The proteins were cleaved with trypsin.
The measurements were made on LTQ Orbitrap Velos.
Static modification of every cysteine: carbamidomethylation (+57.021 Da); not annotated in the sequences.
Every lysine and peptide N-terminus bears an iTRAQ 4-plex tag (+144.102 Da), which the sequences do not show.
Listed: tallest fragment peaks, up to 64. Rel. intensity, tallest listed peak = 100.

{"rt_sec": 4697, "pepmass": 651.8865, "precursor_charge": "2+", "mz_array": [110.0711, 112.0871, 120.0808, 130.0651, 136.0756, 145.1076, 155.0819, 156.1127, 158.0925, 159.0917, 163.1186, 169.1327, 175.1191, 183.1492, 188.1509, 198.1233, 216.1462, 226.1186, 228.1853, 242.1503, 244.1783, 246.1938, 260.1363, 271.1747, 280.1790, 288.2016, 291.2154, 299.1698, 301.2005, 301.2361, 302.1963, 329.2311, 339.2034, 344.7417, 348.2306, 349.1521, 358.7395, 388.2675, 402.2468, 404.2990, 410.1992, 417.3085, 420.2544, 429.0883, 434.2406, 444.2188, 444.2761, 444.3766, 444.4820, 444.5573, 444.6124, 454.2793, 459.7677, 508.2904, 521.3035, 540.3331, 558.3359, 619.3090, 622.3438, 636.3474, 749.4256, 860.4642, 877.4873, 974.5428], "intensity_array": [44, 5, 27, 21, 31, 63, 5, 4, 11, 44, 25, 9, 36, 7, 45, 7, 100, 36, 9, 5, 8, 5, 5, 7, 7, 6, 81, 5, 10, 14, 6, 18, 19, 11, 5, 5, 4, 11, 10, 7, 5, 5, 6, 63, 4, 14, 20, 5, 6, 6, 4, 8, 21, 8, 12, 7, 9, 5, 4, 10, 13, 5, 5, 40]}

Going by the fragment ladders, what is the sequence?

The precursor sits at m/z 651.8865 with charge 2+, so the neutral mass is 1301.758 Da.

Series: y; read from: C-terminus; start: water plus a proton (19.018):
y1 175.1191: +156.1013 = R
y2 288.2016: +113.0825 = L/I
y4 508.2904: +220.0888 = a gap (could be G + Y, in either order)
y5 636.3474: +128.0570 = Q
y6 749.4256: +113.0782 = L/I
y7 877.4873: +128.0617 = Q
y8 974.5428: +97.0555 = P
Gap from the last y ion to MH+: 328.22 = a gap (could be A + L/I, after taking off the terminal +144.10, in either order)

b ladder, read from the N-terminal end, beginning with a proton (1.007):
b1 216.1462: +215.1389 = A with the terminal +144.10
b2 329.2311: +113.0849 = L/I

Partial sequence: ALPQLQ{220.0888}LR. Mass does not tell L from I, so L stands for either.

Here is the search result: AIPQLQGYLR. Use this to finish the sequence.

GY weighs 220.085, for the gap of 220.0888.
Peptide mass: 1301.758 Da (calculated).

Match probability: 99%
Explained peaks: y1 (175.1191), y2 (288.2016), y4 (508.2904), y5 (636.3474), y6 (749.4256), y7 (877.4873), y8 (974.5428), b1 (216.1462), b2 (329.2311), y1-NH3 (158.0925), y2-NH3 (271.1747), y3-NH3 (434.2406), y7-NH3 (860.4642), a1 (188.1509), a2 (301.2361), int LQG (299.1698), int IPQ (339.2034), int QGY (349.1521), R-NH3 immonium (112.0871), Y immonium (136.0756), whole tag (145.1076)